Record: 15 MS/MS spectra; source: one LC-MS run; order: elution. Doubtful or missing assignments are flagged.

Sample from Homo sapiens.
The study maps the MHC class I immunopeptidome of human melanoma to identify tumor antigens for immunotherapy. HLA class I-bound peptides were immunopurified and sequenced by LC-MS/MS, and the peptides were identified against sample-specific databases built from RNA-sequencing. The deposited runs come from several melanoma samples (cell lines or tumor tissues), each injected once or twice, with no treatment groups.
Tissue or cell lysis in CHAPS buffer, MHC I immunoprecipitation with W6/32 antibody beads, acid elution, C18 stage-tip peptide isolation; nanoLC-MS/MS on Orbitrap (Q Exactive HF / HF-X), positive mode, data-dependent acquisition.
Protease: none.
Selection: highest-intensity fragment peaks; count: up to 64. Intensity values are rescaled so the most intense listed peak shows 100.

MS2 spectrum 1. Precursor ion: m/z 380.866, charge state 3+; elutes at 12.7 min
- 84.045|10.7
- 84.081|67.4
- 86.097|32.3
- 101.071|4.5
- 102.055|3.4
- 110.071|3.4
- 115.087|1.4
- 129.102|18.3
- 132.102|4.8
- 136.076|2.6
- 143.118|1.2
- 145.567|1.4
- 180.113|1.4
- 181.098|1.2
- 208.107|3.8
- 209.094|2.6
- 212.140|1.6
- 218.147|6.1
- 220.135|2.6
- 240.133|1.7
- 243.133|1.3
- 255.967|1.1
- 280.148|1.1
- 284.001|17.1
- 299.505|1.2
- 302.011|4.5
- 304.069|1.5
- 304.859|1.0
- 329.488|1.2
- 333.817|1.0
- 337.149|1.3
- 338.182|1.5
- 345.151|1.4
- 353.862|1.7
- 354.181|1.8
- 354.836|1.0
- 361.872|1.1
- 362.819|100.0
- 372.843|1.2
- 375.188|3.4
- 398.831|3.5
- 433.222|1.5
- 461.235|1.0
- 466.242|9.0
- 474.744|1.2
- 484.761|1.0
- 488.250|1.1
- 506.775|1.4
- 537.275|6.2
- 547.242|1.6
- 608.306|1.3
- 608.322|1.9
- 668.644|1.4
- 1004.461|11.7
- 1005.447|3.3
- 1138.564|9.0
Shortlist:
#1 KM(ox)KEAAQRY, 0.90
Assigned peaks:
84.045 E-H2O immonium
84.081 K-NH3 immonium
101.071 Q immonium
102.055 E immonium
136.076 Y immonium
212.140 b_2-CH4SO
338.182 y_2
375.188 p-NH3(3+)
433.222 y_7(2+)
466.242 y_3
537.275 y_4
608.322 y_5

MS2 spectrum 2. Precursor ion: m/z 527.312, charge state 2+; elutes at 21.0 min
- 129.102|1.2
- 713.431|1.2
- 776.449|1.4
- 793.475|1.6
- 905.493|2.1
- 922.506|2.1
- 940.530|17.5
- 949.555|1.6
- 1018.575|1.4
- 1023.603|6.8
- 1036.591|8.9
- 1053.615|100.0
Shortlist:
#1 SPRARPKEL, 0.90
Assigned peaks:
713.431 y_6
776.449 b_7-NH3
793.475 b_7
905.493 b_8-NH3
922.506 b_8
949.555 y_8-NH3
1053.615 p

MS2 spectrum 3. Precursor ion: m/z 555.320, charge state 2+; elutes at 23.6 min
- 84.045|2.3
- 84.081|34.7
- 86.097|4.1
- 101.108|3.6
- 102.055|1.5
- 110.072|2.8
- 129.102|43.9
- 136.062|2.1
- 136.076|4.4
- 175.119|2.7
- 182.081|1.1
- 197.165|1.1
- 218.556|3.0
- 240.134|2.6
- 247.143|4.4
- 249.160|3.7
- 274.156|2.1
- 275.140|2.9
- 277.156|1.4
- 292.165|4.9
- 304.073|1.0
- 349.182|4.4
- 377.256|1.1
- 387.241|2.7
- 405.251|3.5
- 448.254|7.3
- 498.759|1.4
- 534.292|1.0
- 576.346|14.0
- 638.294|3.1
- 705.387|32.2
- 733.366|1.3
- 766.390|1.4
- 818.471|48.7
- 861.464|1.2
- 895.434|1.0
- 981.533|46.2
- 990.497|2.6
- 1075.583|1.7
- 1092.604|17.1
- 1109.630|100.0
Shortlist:
#1 KYIEKVSSR, 0.99
Assigned peaks:
84.045 E-H2O immonium
84.081 K-NH3 immonium
86.097 L/I immonium
101.108 a_1
102.055 E immonium
136.076 Y immonium
175.119 y_1
249.160 internal YI-CO
274.156 b_2-H2O
275.140 b_2-NH3
277.156 internal YI
292.165 b_2
349.182 y_3
377.256 a_3
387.241 b_3-H2O
405.251 b_3
448.254 y_4
534.292 b_4
576.346 y_5
705.387 y_6
818.471 y_7
981.533 y_8
1109.630 p

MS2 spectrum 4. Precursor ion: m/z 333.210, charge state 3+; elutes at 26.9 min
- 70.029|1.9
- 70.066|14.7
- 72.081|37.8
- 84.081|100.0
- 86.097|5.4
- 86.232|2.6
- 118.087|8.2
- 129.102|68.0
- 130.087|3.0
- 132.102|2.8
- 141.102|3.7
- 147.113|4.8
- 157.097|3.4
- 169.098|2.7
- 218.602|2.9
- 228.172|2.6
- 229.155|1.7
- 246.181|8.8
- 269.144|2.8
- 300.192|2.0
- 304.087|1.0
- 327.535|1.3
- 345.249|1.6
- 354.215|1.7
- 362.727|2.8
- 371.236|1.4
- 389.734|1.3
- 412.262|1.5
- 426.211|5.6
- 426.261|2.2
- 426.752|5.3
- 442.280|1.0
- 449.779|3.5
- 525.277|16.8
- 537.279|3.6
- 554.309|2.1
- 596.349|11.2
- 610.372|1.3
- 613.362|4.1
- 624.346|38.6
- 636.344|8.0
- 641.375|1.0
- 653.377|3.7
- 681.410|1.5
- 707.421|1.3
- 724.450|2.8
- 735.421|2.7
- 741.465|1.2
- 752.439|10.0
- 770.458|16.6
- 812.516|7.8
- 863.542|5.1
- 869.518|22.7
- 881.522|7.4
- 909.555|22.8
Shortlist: no peptide assigned

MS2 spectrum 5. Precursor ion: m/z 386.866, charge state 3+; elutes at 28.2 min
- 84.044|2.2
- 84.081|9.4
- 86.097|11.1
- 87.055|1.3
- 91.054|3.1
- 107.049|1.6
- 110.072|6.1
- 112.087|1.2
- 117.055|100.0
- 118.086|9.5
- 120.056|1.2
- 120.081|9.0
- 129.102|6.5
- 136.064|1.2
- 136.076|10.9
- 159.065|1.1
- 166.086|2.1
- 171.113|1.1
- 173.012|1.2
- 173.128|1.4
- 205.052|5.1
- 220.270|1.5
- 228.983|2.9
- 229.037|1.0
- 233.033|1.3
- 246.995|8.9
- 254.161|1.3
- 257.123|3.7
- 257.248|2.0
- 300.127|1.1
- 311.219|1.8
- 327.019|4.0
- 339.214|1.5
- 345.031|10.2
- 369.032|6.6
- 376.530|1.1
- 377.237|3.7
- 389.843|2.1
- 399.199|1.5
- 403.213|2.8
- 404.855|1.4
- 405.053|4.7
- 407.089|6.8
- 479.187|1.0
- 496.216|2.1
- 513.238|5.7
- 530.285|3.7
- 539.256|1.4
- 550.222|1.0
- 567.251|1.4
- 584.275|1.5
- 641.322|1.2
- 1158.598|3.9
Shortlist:
#1 RM(ox)VPEHRAF, 0.90
Assigned peaks:
84.044 E-H2O immonium
110.072 H immonium
112.087 R-NH3 immonium
120.081 F immonium
166.086 y_1
339.214 b_3-CH4SO
403.213 b_3
530.285 y_4
641.322 y_5-H2O

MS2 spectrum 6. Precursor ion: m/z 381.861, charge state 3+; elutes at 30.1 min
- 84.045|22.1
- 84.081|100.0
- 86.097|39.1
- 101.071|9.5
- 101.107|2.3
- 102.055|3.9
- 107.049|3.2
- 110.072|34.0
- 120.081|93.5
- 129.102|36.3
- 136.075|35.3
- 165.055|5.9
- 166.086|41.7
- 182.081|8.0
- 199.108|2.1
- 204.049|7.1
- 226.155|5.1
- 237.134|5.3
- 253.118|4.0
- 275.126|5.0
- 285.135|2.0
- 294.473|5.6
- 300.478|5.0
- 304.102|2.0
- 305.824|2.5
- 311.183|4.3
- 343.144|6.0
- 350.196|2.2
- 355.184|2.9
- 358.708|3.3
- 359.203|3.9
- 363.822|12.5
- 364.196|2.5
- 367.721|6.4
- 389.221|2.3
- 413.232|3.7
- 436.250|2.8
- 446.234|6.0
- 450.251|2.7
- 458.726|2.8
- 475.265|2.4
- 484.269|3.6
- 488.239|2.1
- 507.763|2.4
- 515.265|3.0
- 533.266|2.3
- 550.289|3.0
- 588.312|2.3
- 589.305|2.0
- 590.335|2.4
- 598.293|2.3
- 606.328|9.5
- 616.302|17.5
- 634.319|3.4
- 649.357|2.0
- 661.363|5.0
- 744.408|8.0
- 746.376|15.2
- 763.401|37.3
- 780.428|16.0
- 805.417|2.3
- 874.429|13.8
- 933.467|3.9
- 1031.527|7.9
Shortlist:
#1 KFHHVNQSF, 0.99
Assigned peaks:
84.045 Q-NH3 immonium
84.081 K-NH3 immonium
101.071 Q immonium
101.107 a_1
110.072 H immonium
120.081 F immonium
166.086 y_1
253.118 y_2
413.232 b_3
446.234 b_7(2+)
488.239 internal HHVN
533.266 b_4-NH3
550.289 b_4
649.357 b_5
746.376 b_6-NH3
763.401 b_6
874.429 b_7-NH3

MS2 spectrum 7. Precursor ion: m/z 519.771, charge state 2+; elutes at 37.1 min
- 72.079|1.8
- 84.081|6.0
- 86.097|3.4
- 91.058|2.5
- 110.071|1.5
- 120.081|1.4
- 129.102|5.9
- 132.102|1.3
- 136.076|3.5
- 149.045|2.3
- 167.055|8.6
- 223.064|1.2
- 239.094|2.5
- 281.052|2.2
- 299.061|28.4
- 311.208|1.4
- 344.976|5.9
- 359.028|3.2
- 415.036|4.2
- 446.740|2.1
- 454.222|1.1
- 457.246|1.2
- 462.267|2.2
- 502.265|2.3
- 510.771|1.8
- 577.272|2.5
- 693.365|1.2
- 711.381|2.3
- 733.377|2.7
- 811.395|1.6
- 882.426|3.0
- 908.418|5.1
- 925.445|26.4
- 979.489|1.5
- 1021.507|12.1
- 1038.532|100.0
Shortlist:
#1 RAFSDRSSL, 0.90
Assigned peaks:
86.097 L/I immonium
120.081 F immonium
132.102 y_1
454.222 b_8(2+)
462.267 y_4
577.272 b_5
733.377 b_6
811.395 y_7
882.426 y_8
1038.532 p

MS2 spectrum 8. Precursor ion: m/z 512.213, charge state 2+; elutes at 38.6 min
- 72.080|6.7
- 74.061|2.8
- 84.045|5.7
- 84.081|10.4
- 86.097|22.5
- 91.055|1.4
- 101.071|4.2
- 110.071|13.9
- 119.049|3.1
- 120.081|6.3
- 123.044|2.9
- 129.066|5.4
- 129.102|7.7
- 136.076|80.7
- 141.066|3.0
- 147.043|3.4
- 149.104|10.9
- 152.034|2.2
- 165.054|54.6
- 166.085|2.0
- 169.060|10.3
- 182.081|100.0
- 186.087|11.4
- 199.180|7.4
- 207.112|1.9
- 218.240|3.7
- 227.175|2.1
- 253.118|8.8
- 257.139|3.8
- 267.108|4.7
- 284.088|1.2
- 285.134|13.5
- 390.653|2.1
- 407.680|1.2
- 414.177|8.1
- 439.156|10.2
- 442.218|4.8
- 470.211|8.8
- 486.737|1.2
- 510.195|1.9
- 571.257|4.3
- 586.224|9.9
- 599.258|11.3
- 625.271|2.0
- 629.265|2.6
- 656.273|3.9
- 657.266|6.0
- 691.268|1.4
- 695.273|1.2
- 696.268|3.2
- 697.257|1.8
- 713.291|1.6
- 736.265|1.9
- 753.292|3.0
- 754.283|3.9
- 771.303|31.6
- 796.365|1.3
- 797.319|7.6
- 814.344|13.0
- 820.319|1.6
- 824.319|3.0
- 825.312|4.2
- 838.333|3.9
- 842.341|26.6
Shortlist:
#1 GQFHEGDAY, 0.99
Assigned peaks:
84.045 E-H2O immonium
101.071 Q immonium
110.071 H immonium
120.081 F immonium
136.076 Y immonium
169.060 b_2-NH3
182.081 y_1
186.087 b_2
253.118 y_2
257.139 internal FH-CO
267.108 internal HE
285.134 internal FH
414.177 internal FHE
439.156 internal HEGD
442.218 a_4
470.211 b_4
571.257 a_5
599.258 b_5
656.273 b_6
691.268 y_6
753.292 b_7-H2O
754.283 b_7-NH3
771.303 b_7
814.344 a_8
820.319 y_7-H2O
825.312 b_8-NH3
838.333 y_7
842.341 b_8

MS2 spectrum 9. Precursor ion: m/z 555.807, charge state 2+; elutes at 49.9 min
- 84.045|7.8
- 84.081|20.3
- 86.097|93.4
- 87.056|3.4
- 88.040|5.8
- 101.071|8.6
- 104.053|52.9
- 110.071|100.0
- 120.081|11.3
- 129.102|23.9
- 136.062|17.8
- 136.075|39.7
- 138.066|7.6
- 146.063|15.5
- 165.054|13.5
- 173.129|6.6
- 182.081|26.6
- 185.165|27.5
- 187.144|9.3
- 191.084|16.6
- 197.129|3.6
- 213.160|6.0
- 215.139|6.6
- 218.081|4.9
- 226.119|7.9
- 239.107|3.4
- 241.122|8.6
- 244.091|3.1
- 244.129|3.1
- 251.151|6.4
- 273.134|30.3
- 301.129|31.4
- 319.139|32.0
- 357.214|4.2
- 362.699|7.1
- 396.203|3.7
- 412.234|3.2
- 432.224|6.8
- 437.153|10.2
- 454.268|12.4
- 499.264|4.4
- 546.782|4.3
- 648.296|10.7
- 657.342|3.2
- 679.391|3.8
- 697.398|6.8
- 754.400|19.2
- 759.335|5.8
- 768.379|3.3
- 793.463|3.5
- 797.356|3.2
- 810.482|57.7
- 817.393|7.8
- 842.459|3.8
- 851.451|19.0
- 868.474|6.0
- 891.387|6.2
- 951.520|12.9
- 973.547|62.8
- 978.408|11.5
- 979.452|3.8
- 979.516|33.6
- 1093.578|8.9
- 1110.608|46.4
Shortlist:
#1 HYIRSPPQL, 0.99
Assigned peaks:
84.045 Q-NH3 immonium
86.097 L/I immonium
101.071 Q immonium
110.071 H immonium
136.075 Y immonium
226.119 internal PQ
273.134 a_2
301.129 b_2
357.214 y_3
396.203 b_3-H2O
454.268 y_4
657.342 b_5
679.391 y_6-H2O
697.398 y_6
754.400 b_6
793.463 y_7-NH3
810.482 y_7
851.451 b_7
951.520 a_8
973.547 y_8
979.516 b_8
1110.608 p

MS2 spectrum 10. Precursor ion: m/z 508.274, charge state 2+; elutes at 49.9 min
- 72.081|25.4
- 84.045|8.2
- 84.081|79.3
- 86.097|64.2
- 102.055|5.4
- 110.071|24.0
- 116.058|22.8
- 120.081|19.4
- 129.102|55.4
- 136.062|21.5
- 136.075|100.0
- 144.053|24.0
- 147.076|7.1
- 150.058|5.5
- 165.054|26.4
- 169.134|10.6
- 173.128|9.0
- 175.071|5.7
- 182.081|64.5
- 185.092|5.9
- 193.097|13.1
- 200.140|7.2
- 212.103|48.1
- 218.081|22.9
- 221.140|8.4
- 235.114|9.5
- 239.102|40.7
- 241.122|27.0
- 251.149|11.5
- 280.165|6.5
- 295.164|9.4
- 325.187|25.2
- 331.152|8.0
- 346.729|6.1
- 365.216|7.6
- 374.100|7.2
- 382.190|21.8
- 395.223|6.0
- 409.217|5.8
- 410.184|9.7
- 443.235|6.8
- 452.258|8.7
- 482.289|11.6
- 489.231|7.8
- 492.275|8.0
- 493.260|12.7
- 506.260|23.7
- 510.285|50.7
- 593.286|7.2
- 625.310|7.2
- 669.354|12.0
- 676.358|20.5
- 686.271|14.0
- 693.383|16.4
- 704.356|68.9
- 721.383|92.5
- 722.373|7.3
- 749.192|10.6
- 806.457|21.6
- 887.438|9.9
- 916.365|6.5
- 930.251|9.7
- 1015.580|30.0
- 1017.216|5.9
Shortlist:
#1 KMIHPNLY, 0.99
Assigned peaks:
84.081 K-NH3 immonium
86.097 L/I immonium
110.071 H immonium
136.075 Y immonium
182.081 y_1
295.164 y_2
325.187 internal PNL
382.190 internal MIH
409.217 b_7-NH3(2+)
482.289 a_4
489.231 y_4-NH3
492.275 b_4-H2O
493.260 b_4-NH3
506.260 y_4
510.285 b_4
693.383 a_6
704.356 b_6-NH3
721.383 b_6
887.438 y_7

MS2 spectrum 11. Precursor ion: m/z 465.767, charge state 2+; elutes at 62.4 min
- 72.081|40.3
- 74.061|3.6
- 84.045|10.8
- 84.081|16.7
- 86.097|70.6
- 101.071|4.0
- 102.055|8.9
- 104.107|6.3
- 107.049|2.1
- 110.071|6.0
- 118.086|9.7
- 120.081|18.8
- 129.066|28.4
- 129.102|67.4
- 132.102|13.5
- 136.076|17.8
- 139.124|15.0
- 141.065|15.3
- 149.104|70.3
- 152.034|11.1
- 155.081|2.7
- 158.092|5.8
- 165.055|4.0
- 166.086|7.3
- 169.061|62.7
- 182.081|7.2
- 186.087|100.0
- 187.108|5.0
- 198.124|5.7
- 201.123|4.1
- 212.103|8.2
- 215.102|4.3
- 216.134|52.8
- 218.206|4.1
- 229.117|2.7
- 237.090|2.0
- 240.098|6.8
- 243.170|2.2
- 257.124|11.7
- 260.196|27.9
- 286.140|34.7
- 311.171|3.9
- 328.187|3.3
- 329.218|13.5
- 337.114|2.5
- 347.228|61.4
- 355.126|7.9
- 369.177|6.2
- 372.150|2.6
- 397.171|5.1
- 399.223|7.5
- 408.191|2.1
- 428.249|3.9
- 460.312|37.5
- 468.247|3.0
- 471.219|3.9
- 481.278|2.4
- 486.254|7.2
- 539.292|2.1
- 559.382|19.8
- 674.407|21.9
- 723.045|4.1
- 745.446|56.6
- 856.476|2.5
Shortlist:
#1 GQADVISKL, 0.99
Assigned peaks:
72.081 V immonium
84.045 Q-NH3 immonium
84.081 K-NH3 immonium
86.097 L/I immonium
101.071 Q immonium
132.102 y_1
158.092 a_2
169.061 b_2-NH3
186.087 b_2
187.108 internal DV-CO
198.124 internal SK-H2O
201.123 internal IS
215.102 internal DV
216.134 internal SK
240.098 b_3-NH3
243.170 y_2-NH3
257.124 b_3
260.196 y_2
286.140 internal ADV
328.187 internal DVI
329.218 y_3-H2O
347.228 y_3
355.126 b_4-NH3
372.150 b_4
399.223 internal ADVI
428.249 y_8-H2O(2+)
460.312 y_4
471.219 b_5
559.382 y_5
674.407 y_6
745.446 y_7
856.476 y_8-NH3

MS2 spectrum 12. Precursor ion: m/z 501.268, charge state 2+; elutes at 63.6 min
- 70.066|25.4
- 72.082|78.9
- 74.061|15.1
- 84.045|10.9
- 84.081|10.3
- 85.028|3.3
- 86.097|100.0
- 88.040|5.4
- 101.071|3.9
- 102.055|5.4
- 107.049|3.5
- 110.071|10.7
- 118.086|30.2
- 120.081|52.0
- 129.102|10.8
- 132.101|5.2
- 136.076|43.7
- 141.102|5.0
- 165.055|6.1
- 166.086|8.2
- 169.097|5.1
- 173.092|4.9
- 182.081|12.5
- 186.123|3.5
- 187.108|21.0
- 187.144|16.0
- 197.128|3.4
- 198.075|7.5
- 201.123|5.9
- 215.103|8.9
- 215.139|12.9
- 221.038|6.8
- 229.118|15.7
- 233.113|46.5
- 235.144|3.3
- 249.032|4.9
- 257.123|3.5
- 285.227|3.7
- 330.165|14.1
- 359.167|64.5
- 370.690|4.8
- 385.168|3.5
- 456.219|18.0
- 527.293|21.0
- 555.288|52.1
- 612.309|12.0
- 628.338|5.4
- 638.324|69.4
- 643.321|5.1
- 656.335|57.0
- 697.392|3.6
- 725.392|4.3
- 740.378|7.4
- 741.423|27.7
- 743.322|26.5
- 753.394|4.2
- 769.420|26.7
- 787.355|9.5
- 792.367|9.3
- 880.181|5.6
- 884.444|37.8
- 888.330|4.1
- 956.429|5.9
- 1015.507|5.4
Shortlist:
#1 RSDPVTLDV, 0.99
Assigned peaks:
70.066 P immonium
72.082 V immonium
74.061 T immonium
86.097 L/I immonium
88.040 D immonium
118.086 y_1
187.144 internal TL-CO
197.128 internal PV
201.123 internal VT
215.103 y_2-H2O
215.139 internal TL
229.118 internal LD
233.113 y_2
330.165 internal TLD
359.167 b_3
456.219 b_4
527.293 a_5
555.288 b_5
628.338 a_6
638.324 b_6-H2O
656.335 b_6
740.378 y_7-H2O
741.423 a_7
769.420 b_7
884.444 b_8

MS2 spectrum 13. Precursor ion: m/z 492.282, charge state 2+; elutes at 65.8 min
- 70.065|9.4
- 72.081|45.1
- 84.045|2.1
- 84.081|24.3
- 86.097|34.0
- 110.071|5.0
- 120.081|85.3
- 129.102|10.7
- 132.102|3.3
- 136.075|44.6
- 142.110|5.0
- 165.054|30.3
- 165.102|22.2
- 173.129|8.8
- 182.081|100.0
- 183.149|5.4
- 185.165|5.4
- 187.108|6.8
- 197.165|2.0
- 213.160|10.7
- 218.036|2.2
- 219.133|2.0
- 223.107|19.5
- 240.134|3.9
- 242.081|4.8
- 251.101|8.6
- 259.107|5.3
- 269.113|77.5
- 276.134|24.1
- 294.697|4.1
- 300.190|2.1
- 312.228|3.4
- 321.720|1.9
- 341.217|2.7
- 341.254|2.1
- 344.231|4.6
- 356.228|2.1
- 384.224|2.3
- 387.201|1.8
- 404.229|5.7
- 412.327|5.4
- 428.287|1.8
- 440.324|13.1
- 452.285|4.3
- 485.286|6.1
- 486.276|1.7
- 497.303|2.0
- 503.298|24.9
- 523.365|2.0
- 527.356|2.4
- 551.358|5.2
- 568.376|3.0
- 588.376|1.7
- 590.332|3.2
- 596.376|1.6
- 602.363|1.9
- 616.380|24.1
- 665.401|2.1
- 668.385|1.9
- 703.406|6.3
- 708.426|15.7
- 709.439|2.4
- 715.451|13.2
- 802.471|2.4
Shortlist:
#1 FQKVLVSY, 0.99
Assigned peaks:
72.081 V immonium
84.045 Q-NH3 immonium
84.081 K-NH3 immonium
86.097 L/I immonium
120.081 F immonium
136.075 Y immonium
182.081 y_1
185.165 internal VL-CO
187.108 internal VS
213.160 internal VL
251.101 y_2-H2O
259.107 b_2-NH3
269.113 y_2
276.134 b_2
300.190 internal LVS
312.228 internal VLV
341.254 internal KVL
356.228 internal QKV
387.201 b_3-NH3
404.229 b_3
440.324 internal KVLV
485.286 b_4-H2O
486.276 b_4-NH3
503.298 b_4
616.380 b_5
708.426 y_6
715.451 b_6

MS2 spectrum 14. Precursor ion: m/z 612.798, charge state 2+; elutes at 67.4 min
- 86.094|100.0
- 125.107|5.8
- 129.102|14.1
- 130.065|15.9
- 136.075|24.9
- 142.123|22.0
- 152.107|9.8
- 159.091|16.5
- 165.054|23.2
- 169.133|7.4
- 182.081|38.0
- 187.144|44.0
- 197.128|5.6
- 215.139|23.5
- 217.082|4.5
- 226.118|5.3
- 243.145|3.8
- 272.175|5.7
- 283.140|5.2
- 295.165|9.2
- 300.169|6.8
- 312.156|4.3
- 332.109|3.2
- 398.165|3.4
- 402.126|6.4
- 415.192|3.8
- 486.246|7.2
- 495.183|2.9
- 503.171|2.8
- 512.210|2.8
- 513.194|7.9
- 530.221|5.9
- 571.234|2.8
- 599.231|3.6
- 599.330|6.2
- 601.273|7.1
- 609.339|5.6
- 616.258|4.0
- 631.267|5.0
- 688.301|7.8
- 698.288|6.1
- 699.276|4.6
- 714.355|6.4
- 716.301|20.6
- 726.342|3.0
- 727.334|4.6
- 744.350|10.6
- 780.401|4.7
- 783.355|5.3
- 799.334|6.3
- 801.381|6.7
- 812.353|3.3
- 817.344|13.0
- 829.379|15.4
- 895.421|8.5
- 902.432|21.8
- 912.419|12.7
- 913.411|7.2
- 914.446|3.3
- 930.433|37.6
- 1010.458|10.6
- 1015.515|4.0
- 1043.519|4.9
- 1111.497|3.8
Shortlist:
#1 LTDDGNKWLY, 0.99
Assigned peaks:
86.094 L/I immonium
136.075 Y immonium
159.091 W immonium
182.081 y_1
187.144 a_2
197.128 b_2-H2O
215.139 b_2
217.082 internal TD
243.145 internal NK
272.175 internal WL-CO
295.165 y_2
300.169 internal WL
312.156 b_3-H2O
332.109 internal TDD
402.126 internal DDGN
415.192 internal DGNK
486.246 internal GNKW
599.231 b_6-NH3
609.339 y_4
616.258 b_6
726.342 b_7-H2O
727.334 b_7-NH3
744.350 b_7
780.401 y_6
895.421 y_7
902.432 a_8
912.419 b_8-H2O
913.411 b_8-NH3
930.433 b_8
1010.458 y_8
1015.515 a_9
1043.519 b_9
1111.497 y_9

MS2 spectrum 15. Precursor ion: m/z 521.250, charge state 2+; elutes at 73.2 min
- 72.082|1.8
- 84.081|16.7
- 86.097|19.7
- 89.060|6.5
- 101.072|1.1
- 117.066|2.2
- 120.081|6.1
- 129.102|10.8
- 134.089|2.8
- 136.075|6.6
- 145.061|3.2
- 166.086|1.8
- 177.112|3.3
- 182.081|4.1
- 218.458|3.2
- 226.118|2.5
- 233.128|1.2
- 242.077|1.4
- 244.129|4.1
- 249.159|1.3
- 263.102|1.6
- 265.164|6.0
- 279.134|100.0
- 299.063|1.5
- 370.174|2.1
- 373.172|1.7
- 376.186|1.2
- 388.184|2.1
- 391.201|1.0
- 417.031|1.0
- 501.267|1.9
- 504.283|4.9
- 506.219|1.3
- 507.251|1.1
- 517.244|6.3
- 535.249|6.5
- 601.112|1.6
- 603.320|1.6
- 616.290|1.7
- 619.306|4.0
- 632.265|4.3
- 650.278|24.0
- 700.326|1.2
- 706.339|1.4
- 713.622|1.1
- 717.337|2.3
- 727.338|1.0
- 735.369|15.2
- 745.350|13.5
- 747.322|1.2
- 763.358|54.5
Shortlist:
#1 GSDKFDLPY, 0.99
Assigned peaks:
84.081 K-NH3 immonium
86.097 L/I immonium
117.066 a_2
120.081 F immonium
136.075 Y immonium
145.061 b_2
182.081 y_1
242.077 b_3-H2O
244.129 internal DK
263.102 internal FD
279.134 y_2
370.174 b_4-H2O
376.186 internal FDL
388.184 b_4
504.283 internal KFDL
507.251 y_4
517.244 b_5-H2O
535.249 b_5
632.265 b_6-H2O
650.278 b_6
735.369 a_7
745.350 b_7-H2O
763.358 b_7